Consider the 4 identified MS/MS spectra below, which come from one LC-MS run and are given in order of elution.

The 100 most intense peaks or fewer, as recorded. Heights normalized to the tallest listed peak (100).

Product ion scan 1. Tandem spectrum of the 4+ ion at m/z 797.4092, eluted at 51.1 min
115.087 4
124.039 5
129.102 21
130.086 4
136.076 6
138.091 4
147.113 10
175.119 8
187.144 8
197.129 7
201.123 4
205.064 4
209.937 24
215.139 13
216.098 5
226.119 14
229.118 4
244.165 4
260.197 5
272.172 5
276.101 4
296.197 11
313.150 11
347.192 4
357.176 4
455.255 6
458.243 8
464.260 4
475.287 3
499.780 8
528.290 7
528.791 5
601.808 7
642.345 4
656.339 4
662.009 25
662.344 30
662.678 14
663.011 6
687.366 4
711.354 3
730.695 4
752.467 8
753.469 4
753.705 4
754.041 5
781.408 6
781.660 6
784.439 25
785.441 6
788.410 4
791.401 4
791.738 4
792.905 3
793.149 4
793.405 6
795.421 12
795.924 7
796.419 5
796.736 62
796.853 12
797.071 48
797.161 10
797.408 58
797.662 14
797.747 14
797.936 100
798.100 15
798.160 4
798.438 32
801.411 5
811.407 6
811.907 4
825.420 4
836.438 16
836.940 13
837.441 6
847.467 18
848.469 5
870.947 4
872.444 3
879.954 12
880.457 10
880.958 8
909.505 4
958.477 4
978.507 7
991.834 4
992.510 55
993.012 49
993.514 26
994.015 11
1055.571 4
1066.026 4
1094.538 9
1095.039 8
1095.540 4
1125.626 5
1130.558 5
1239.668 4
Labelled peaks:
147.113	y1 +K
347.192	y3 +AE
475.287	y4 +K
687.366	y6 +PD
801.411	y7 +N
1125.626	y10 +PVK
1239.668	y11 +N
836.438	y15++
879.954	y16++ +S
992.510	y18++ +PQ
662.009	y18+++
1066.026	y19++ +M(ox)
1094.538	y20++ +G
753.705	y21+++ +A
791.401	y22+++ +L
872.444	y25+++ +AAT
215.139	b2 +LT
642.345	b6
1055.571	b11
129.102	y1-H2O
130.086	y1-NH3
870.947	y16-H2O++
197.129	b2-H2O
296.197	b3-H2O
909.505	b9-H2O
187.144	a2
792.905	parent-NH3++++
797.161	parent++++
201.123	int TV
205.064	int GM(ox)
216.098	int QS
226.119	int PQ
229.118	int VE
276.101	int AGM(ox)
313.150	int PQS
357.176	int VEQ
136.076	immonium Y
662.344	y18+++ isotope
662.678	y18+++ 2nd isotope
663.011	y18+++ 3rd isotope
754.041	y21+++ isotope
791.738	y22+++ isotope
797.408	parent++++ isotope
797.662	parent++++ 2nd isotope
836.940	y15++ isotope
837.441	y15++ 2nd isotope
880.457	y16++ isotope
880.958	y16++ 2nd isotope
993.012	y18++ isotope
993.514	y18++ 2nd isotope
994.015	y18++ 3rd isotope
1095.039	y20++ isotope
1095.540	y20++ 2nd isotope
Candidate: LTVEQAATLAGM(ox)PQSPTAYNPVKNPDKAEK via the M+1 peak
Est. probability: 99%
Formula: C138H225N37O47S
Theoretical neutral mass: 3184.6074 Da
From protein: Penicillin-binding protein 1A/1B (ponA, P39793)
Order taken from the database: L1-T2, V3-Q5, A7-T8, P13-Q14, P16-Y19, P21-K23, P25-D26, A28-E29

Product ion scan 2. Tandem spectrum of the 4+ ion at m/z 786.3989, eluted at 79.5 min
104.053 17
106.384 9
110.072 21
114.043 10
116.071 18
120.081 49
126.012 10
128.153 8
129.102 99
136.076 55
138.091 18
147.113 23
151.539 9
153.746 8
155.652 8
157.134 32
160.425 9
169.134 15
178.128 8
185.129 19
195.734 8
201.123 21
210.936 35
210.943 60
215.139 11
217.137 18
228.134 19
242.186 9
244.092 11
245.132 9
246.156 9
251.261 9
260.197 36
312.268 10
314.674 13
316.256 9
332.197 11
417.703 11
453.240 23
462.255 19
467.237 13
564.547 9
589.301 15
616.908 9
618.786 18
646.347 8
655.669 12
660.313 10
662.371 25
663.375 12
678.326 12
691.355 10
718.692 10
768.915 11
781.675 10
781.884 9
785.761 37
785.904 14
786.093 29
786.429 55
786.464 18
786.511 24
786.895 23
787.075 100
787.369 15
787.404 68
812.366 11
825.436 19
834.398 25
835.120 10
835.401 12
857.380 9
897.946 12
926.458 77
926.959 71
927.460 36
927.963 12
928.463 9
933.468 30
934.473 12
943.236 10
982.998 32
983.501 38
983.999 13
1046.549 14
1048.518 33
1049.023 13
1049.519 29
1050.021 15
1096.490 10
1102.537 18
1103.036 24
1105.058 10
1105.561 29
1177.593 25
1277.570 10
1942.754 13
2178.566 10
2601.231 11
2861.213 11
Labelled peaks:
147.113	y1 +K
260.197	y2 +L
462.255	y4 +SD
662.371	y6 +SI
825.436	y7 +Y
897.946	y15++
926.458	y16++ +G
982.998	y17++ +L
655.669	y17+++
1048.518	y18++ +M
1105.058	y19++ +L
834.398	b7
417.703	b7++
933.468	b8 +V
467.237	b8++
1046.549	b9 +L
1177.593	b10 +M
589.301	b10++
1102.537	b19++
129.102	y1-H2O
242.186	y2-H2O
104.053	immonium M
136.076	immonium Y
663.375	y6 isotope
835.401	b7 isotope
926.959	y16++ isotope
927.460	y16++ 2nd isotope
927.963	y16++ 3rd isotope
934.473	b8 isotope
983.501	y17++ isotope
983.999	y17++ 2nd isotope
1049.023	y18++ isotope
1049.519	y18++ 2nd isotope
1050.021	y18++ 3rd isotope
1103.036	b19++ isotope
1105.561	y19++ isotope
Candidate: KYGLEDQVLMLGNQDRVEDLYSISDLK via the M+1 peak
Est. probability: 90%
Formula: C137H221N35O47S
Theoretical neutral mass: 3140.5700 Da
From protein: N-acetyl-alpha-D-glucosaminyl L-malate synthase (bshA, P42982)
Order taken from the database: K1-Q7, N13-D19, S22-I23, S24-D25

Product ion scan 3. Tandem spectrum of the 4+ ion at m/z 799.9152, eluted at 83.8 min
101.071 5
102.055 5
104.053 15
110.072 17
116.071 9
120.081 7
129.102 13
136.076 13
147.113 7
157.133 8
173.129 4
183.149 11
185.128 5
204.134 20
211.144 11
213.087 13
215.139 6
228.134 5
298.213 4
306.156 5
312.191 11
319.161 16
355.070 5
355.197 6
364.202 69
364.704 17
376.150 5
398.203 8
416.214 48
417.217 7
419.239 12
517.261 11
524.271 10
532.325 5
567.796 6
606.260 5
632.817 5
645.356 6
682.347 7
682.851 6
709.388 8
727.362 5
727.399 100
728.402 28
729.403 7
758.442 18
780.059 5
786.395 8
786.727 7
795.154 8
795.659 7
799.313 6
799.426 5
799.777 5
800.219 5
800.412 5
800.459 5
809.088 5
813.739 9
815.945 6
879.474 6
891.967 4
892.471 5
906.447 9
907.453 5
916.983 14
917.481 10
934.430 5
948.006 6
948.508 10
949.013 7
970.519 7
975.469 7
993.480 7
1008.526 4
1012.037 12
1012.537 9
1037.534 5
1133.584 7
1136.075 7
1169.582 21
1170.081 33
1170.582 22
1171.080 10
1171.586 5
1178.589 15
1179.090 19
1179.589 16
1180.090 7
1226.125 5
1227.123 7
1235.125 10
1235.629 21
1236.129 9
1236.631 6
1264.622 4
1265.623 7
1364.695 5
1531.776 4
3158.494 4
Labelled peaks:
147.113	y1 +K
204.134	y2 +G
319.161	y3 +N(deam)
416.214	y4 +P
517.261	y5 +T
727.399	y7 +PL
364.202	y7++
916.983	y17++
645.356	b6
758.442	b7 +L
970.519	b9 +PD
1133.584	b10 +Y
1264.622	b11 +M
632.817	b11++
682.347	b12++ +V
1531.776	b14 +PA
948.006	b17++ +HLI
1012.037	b18++ +Q
1178.589	b21++ +MDS
1235.125	b22++ +L
129.102	y1-H2O
398.203	y4-H2O
709.388	y7-H2O
355.197	y7-H2O++
1169.582	b21-H2O++
1170.081	b21-NH3++
1226.125	b22-H2O++
1236.631	a11
183.149	int LP-CO
211.144	int LP
213.087	int PD
215.139	int TL
306.156	int PAH
312.191	int PLT
376.150	int PDY
419.239	int PAHL
524.271	int PLTPN(deam)
532.325	int PAHLI
606.260	int PDYMV
101.071	immonium Q
104.053	immonium M
110.072	immonium H
136.076	immonium Y
364.704	y7++ isotope
417.217	y4 isotope
682.851	b12++ isotope
728.402	y7 isotope
729.403	y7 2nd isotope
917.481	y17++ isotope
948.508	b17++ isotope
949.013	b17++ 2nd isotope
1012.537	b18++ isotope
1170.582	b21-NH3++ isotope
1171.080	b21-NH3++ 2nd isotope
1171.586	b21-NH3++ 3rd isotope
1179.090	b21++ isotope
1179.589	b21++ 2nd isotope
1180.090	b21++ 3rd isotope
1235.629	b22++ isotope
1236.129	b22++ 2nd isotope
1265.623	b11 isotope
Candidate: KTLSQSLPDYMVPAHLIQMDSLPLTPN(deam)GK via the M+1 peak
Est. probability: 90%
Formula: C142H231N35O44S2
Theoretical neutral mass: 3194.6356 Da
From protein: Surfactin synthase subunit 2 (srfAB, Q04747)
Order taken from the database: K1-S6, P8-D9, P13-A14, H15-I17, M19-S21, P23-L24

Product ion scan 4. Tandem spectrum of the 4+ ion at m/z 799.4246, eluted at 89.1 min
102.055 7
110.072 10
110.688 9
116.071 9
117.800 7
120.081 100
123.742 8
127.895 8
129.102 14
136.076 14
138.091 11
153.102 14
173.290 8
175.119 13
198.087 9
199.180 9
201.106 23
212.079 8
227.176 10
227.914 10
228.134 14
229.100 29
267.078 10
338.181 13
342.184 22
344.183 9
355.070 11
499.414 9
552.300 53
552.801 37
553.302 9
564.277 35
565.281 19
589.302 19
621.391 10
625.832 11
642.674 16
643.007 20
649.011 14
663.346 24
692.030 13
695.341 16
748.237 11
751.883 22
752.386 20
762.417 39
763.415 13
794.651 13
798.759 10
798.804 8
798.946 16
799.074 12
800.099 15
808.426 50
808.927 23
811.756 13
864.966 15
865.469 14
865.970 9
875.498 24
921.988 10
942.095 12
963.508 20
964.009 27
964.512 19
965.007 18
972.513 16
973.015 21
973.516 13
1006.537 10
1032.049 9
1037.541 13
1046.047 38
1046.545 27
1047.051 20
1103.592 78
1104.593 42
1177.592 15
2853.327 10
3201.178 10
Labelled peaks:
175.119	y1 +R
338.181	y2 +Y
564.277	y4 +PE
663.346	y5 +V
762.417	y6 +V
875.498	y7 +I
1006.537	y8 +M
1103.592	y9 +P
552.300	y9++
625.832	y10++ +F
1177.592	b10
589.302	b10++
695.341	b12++ +PD
751.883	b13++ +I
808.426	b14++ +I
864.966	b15++ +I
921.988	b16++ +N
972.513	b17++ +T
1046.047	b18++ +F
963.508	b17-H2O++
1037.541	b18-NH3++
199.180	int II-CO
201.106	int PM-CO
227.176	int II
228.134	int IN
229.100	int PM
342.184	int PMI
102.055	immonium E
110.072	immonium H
120.081	immonium F
136.076	immonium Y
552.801	y9++ isotope
553.302	y9++ 2nd isotope
565.281	y4 isotope
752.386	b13++ isotope
763.415	y6 isotope
808.927	b14++ isotope
865.469	b15++ isotope
865.970	b15++ 2nd isotope
964.009	b17-H2O++ isotope
964.512	b17-H2O++ 2nd isotope
965.007	b17-H2O++ 3rd isotope
973.015	b17++ isotope
973.516	b17++ 2nd isotope
1046.545	b18++ isotope
1047.051	b18++ 2nd isotope
1104.593	y9 isotope
Candidate: RLGELVDEHQPDIIINTFPMIVVPEYR via the M+1 peak
Est. probability: 99%
Formula: C145H229N37O42S
Theoretical neutral mass: 3192.6642 Da
From protein: Processive diacylglycerol beta-glucosyltransferase (ugtP, P54166)
Order taken from the database: R1-Q10, P11-D12, P24-E25

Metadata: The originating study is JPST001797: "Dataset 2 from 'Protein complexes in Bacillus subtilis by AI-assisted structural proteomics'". Organism: Bacillus subtilis subsp. subtilis str. 168. Whole-cell crosslinking mass spectrometry maps protein-protein interactions in Bacillus subtilis. Cells were crosslinked in suspension with the cleavable crosslinker DSSO, lysed, and this dataset covers the cell debris (insoluble) proteome, digested, enriched and fractionated by strong cation exchange and peptide size exclusion chromatography. Interactions were used to validate AlphaFold-Multimer structural models. Experimental condition: strain: 168; material: cell debris (insoluble fraction); treatment: in-cell crosslinking with DSSO; fraction: SCX 09. Proteins were proteolysed with trypsin. Spectra were acquired on Q Exactive HF.